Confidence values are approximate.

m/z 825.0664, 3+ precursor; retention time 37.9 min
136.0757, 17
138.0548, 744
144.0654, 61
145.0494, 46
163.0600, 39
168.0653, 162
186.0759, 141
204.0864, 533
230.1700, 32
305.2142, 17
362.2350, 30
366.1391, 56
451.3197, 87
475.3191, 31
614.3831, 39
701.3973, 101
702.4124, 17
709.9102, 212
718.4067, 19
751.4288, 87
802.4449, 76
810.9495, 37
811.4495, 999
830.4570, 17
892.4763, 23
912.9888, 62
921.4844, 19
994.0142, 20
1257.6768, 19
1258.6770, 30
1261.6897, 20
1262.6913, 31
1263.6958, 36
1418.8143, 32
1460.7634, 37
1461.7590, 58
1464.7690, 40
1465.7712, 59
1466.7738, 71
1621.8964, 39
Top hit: (tmtpro)-GIN(HexNAc2Hex4)ESYK(tmtpro)
P(correct): 0.90
Modified residues: a TMTpro tag on the N-terminus, an N-glycan of composition HexNAc2Hex4 on N3 and a TMTpro tag on K7; Molecular formula: C91[13C]14H171N13[15N]4O49; Calculated mass: 2472.1763 Da; Explained intensity: 79%; Bond coverage: 6 of 6; Precursor neutral mass: 2472.177 Da; Order not shown by the fragments: none
Peak annotations:
136.0757,Y immonium
138.0548,HexNAc fragment
144.0654,HexNAc fragment
168.0653,HexNAc-2H2O
186.0759,HexNAc-H2O
204.0864,HexNAc
305.2142,intact tag
362.2350,b1
366.1391,HexHexNAc
451.3197,y1
475.3191,b2
614.3831,y2
709.9102,Y0^2
718.4067,b4
811.4495,Y1^2
830.4570,y4
912.9888,Y2^2
994.0142,Y3^2
1418.8143,Y0
1621.8964,Y1

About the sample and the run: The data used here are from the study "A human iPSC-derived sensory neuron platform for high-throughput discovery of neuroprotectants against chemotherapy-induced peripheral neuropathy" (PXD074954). Sample source (organism): Homo sapiens. Recorded for this sample: run type: fraction series; extract: Fe-NTA phosphopeptide enrichment; fraction: 22. Enzymatic digestion was performed using trypsin. Spectra from Orbitrap Ascend, fragmentation method HCD.